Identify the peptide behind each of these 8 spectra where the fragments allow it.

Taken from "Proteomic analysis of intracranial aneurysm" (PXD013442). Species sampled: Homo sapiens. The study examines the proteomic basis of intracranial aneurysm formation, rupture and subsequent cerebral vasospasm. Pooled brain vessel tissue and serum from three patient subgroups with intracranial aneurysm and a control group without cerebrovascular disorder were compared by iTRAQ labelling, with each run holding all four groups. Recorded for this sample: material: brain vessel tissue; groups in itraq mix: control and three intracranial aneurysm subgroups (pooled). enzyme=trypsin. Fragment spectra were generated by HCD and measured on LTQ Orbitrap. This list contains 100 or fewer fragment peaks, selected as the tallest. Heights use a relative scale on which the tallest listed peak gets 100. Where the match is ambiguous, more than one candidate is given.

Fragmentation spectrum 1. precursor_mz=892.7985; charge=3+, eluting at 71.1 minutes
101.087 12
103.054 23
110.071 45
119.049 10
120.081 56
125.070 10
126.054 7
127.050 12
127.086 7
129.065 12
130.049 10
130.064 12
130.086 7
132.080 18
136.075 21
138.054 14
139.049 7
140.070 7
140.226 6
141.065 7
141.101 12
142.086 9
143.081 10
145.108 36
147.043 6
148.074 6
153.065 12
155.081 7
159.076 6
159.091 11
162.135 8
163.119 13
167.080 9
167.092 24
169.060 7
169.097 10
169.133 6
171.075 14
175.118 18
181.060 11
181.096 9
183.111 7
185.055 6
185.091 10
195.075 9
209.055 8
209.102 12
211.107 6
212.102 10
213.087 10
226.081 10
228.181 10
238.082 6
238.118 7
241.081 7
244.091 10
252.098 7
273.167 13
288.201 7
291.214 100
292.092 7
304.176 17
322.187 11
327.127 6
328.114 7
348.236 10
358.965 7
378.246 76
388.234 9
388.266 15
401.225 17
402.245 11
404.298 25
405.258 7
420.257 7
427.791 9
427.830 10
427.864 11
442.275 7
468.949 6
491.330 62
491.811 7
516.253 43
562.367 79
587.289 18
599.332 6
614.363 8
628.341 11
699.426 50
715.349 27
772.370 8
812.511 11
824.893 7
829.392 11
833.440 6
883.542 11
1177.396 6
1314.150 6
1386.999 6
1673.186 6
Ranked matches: {"(itraq4)-QQN(deam)AQGGFSSTQDTVVALHALSK(itraq4)": "99%"}
Theoretical neutral mass: 2675.3758 Da
Share of listed intensity explained: 48%
Bond coverage: 15 of 22
Peak labels:
- imm H, 110.071
- imm F, 120.081
- whole tag, 145.108
- int. HA, 209.102
- int. QN(deam), 244.091
- b1, 273.167
- y1, 291.214
- int. ALH, 322.187
- y2, 378.246
- b2, 401.225
- y7++, 442.275
- y3, 491.330
- y8++, 491.811
- b3, 516.253
- y4, 562.367
- b4, 587.289
- y5, 699.426
- b5, 715.349
- b6, 772.370
- y6, 812.511
- b7, 829.392
- y7, 883.542

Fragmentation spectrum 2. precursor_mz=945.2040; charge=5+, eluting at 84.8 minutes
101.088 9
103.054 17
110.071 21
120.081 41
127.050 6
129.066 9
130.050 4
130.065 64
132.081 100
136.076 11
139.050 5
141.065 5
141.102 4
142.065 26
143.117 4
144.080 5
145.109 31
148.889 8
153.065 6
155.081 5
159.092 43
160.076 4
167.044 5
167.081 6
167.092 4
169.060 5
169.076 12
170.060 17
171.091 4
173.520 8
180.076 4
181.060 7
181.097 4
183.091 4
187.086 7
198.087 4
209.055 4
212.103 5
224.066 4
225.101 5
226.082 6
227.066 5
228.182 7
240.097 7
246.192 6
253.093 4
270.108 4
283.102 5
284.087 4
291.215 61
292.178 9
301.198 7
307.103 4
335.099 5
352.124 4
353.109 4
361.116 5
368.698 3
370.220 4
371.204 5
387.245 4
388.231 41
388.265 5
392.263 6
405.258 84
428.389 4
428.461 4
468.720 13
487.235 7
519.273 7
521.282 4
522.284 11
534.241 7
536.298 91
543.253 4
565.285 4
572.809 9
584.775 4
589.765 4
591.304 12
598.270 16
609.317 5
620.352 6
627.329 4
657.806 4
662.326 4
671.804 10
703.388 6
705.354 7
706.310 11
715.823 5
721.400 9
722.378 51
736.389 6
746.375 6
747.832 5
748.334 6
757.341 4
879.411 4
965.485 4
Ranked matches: {"(itraq4)-FFTSHN(deam)GMQFSTWDNDNDK(itraq4)FEGNC(cam)AEQDGSGWWMNK(itraq4) isolated at M+1": "90%"}
Theoretical neutral mass: 4720.0120 Da
Share of listed intensity explained: 49%
Bond coverage: 12 of 35
Peak labels:
- imm H, 110.071
- imm F, 120.081
- whole tag, 145.109
- imm W, 159.092
- int. HN(deam), 253.093
- y1, 291.215
- b1, 292.178
- int. C(cam)AE, 361.116
- y2-H2O, 387.245
- y2-NH3, 388.231
- y2, 405.258
- b7++, 468.720
- y3-NH3, 519.273
- b3-H2O, 522.284
- b8++, 534.241
- y3, 536.298
- b9++, 598.270
- b4-H2O, 609.317
- b4, 627.329
- b10++, 671.804
- y4-NH3, 705.354
- b11-H2O++, 706.310
- y4, 722.378
- b5-H2O, 746.375
- b6, 879.411
- y6, 965.485

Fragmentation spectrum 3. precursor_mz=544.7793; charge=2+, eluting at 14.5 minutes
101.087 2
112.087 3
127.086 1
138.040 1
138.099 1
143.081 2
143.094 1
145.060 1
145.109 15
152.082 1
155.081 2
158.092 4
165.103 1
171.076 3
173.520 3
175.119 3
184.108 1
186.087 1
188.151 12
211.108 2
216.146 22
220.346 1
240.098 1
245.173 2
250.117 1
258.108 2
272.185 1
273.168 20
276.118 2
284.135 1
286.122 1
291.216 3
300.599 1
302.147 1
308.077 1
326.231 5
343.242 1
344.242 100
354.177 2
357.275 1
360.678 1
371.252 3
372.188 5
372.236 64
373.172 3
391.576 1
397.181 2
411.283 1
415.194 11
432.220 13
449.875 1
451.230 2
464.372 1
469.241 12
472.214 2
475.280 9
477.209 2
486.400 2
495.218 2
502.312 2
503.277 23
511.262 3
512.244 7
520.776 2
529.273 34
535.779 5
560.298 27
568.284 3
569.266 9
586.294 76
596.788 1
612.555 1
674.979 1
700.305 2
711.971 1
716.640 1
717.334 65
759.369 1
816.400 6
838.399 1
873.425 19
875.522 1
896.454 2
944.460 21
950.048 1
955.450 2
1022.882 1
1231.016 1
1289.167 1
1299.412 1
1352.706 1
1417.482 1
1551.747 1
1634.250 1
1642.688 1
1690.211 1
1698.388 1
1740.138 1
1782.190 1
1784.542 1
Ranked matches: {"(itraq4)-AGVMGPP(ox)GSR": "40%", "other": "60%"}
Peak labels:
- imm R-NH3, 112.087
- int. GP-CO, 127.086
- int. P(ox)G-CO, 143.081
- int. GS, 145.060
- whole tag, 145.109
- int. GP, 155.081
- y1-NH3, 158.092
- int. P(ox)G, 171.076
- y1, 175.119
- a1, 188.151
- int. PP(ox), 211.108
- b1, 216.146
- int. P(ox)GS-H2O, 240.098
- a2, 245.173
- int. P(ox)GS, 258.108
- b2, 273.168
- int. MGP, 286.122
- y3-NH3, 302.147
- a3, 344.242
- b3, 372.236
- y4-NH3, 415.194
- y4, 432.220
- a4, 475.280
- b4, 503.277
- y5-H2O, 511.262
- y5-NH3, 512.244
- y5, 529.273
- precursor-H2O++, 535.779
- b5, 560.298
- y6-H2O, 568.284
- y6-NH3, 569.266
- y6, 586.294
- y7-NH3, 700.305
- y7, 717.334
- y8, 816.400
- y9, 873.425

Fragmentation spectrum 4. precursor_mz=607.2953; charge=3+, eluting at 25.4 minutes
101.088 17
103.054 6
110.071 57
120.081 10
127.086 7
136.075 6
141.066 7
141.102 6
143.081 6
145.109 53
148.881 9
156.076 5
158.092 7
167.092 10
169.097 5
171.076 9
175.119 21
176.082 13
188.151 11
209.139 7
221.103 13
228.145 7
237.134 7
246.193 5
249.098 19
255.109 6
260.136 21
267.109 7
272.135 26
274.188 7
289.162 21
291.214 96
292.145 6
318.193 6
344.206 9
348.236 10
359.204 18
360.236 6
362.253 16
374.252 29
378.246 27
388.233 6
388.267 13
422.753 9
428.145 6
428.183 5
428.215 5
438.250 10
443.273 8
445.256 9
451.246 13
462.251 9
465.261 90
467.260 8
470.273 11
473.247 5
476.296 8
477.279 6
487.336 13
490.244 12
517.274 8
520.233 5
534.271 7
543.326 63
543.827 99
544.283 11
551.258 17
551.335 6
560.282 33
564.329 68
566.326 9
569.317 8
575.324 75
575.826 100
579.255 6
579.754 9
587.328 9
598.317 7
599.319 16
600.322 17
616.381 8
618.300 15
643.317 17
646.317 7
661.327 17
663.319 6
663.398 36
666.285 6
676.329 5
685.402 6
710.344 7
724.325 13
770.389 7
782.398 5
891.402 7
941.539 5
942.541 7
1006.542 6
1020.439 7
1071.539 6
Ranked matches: {"(itraq4)-DVMQGTDEHVVC(pam)K(itraq4)": "40%", "other": "60%"}
Peak labels:
- imm H, 110.071
- whole tag, 145.109
- b1, 260.136
- y1-NH3, 274.188
- y1, 291.214
- b2, 359.204
- a3, 462.251
- y2, 465.261
- b3, 490.244
- y3, 564.329
- b9++, 579.255
- b9++ 13C, 579.754
- b4, 618.300
- y4, 663.398
- b7, 891.402
- b8, 1020.439

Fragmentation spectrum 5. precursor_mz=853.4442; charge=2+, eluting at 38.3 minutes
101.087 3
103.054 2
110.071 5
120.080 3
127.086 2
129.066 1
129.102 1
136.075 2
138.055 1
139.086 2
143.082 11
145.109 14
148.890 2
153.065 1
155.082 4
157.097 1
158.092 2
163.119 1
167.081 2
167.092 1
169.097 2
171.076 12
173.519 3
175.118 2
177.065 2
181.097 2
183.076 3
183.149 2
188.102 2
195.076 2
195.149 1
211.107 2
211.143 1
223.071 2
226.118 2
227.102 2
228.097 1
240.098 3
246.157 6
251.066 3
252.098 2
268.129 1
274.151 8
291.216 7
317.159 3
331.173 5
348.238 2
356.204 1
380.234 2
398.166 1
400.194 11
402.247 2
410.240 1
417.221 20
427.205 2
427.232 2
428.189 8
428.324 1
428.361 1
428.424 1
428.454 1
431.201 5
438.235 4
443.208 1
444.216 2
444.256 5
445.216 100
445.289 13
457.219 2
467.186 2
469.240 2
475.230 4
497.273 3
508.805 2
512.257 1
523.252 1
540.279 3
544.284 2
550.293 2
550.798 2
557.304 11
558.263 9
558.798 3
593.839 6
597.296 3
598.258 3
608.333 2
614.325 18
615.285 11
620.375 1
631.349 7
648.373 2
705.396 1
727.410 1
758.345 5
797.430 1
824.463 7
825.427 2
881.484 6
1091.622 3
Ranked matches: {"(itraq4)-EGNP(ox)GPLGPIGP(ox)P(ox)GVR": "40%", "other": "60%"}
Peak labels:
- int. GP-CO, 127.086
- int. GV-CO, 129.102
- int. P(ox)G-CO, 143.082
- whole tag, 145.109
- int. GP, 155.082
- int. GV, 157.097
- y1-NH3, 158.092
- int. P(ox)G, 171.076
- y1, 175.118
- int. PL-CO, 183.149
- int. PL, 211.143
- int. P(ox)P(ox), 227.102
- int. NP(ox), 228.097
- a1, 246.157
- int. P(ox)GP, 268.129
- b1, 274.151
- b2, 331.173
- a3, 417.221
- b3-H2O, 427.205
- y4-NH3, 427.232
- b3-NH3, 428.189
- int. P(ox)GPLG, 438.235
- y4, 444.256
- b3, 445.216
- y5-NH3, 540.279
- y5, 557.304
- b4, 558.263
- y6-NH3, 597.296
- b5-NH3, 598.258
- y6, 614.325
- b5, 615.285
- y13++, 631.349
- y7, 727.410
- a7, 797.430
- y8, 824.463
- b7, 825.427
- y9, 881.484
- y11, 1091.622

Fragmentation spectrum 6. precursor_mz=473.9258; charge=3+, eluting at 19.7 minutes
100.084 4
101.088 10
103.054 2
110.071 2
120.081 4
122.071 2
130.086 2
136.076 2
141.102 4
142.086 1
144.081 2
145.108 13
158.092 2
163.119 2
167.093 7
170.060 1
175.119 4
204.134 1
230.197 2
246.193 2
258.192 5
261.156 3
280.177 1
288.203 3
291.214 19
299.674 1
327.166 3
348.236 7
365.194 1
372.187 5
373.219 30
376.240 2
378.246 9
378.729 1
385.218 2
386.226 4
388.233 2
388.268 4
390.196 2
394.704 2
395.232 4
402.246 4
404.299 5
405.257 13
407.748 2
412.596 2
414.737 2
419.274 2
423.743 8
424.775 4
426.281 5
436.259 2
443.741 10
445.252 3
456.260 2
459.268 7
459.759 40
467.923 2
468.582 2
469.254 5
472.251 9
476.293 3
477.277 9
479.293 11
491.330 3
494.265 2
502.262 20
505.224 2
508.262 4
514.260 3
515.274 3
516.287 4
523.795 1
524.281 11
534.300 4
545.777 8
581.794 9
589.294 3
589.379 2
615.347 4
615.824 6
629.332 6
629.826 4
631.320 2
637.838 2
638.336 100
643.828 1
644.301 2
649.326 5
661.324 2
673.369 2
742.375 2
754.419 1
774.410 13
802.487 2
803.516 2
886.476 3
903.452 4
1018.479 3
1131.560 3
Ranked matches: none found

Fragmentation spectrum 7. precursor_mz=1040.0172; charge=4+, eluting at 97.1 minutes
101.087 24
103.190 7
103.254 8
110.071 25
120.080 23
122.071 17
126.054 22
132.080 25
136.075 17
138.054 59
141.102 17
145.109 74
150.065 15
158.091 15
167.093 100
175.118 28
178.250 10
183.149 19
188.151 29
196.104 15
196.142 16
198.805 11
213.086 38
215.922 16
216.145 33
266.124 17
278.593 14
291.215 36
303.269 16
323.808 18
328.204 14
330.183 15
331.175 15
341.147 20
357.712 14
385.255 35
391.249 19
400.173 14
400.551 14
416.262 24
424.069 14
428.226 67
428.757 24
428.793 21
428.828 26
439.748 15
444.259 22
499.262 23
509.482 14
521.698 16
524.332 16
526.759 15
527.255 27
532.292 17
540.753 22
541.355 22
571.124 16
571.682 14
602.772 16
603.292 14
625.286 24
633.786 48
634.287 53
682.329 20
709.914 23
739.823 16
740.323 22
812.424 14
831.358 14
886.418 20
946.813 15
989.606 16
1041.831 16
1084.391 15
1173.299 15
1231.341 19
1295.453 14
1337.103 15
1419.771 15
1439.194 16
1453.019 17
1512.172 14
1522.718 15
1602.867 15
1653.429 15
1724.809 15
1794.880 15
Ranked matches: {"(itraq4)-APDAGGC(cam)LH(cam)ADPDLGVLC(cam)PTGC(cam)QLQEALLQQERPIR": "40%", "other": "60%"}
Peak labels:
- imm H, 110.071
- whole tag, 145.109
- y1-NH3, 158.091
- y1, 175.118
- a1, 188.151
- b1, 216.145
- int. PDAG, 341.147
- y3, 385.255
- b3, 428.226
- b4, 499.262
- y4-NH3, 524.332
- b9++, 540.753
- y4, 541.355
- b11++, 633.786
- b11++ 13C, 634.287
- b13++, 739.823
- b13++ 13C, 740.323
- b8, 886.418

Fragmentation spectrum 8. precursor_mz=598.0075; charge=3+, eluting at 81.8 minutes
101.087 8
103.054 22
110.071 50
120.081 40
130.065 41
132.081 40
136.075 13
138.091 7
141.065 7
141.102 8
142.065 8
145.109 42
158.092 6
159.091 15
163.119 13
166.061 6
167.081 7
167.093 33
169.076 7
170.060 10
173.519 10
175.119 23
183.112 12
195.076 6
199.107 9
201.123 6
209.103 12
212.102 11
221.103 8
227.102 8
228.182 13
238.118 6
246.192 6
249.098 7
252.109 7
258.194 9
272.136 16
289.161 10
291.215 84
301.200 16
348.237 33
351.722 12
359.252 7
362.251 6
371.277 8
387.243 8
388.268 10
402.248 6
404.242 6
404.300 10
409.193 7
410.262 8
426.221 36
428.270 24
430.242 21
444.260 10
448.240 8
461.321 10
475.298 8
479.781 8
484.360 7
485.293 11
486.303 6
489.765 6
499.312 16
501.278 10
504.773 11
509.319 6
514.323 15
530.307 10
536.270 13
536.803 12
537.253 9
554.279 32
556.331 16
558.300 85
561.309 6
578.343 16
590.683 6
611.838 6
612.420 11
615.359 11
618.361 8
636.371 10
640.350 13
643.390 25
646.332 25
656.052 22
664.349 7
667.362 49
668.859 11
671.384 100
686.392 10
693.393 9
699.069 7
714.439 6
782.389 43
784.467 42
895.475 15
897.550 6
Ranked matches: {"(itraq4)-LE(cam)NLLLLDLQHNR": "75%", "other": "25%"}
Peak labels:
- imm H, 110.071
- whole tag, 145.109
- y1-NH3, 158.092
- y1, 175.119
- b1, 258.194
- y2-NH3, 272.136
- y2, 289.161
- y3-NH3, 409.193
- y3, 426.221
- b2, 444.260
- y7++, 448.240
- a3, 530.307
- y4-H2O, 536.270
- y4-NH3, 537.253
- y4, 554.279
- b3, 558.300
- a4, 643.390
- y5, 667.362
- b4, 671.384
- y6, 782.389
- b5, 784.467
- y7, 895.475
- b6, 897.550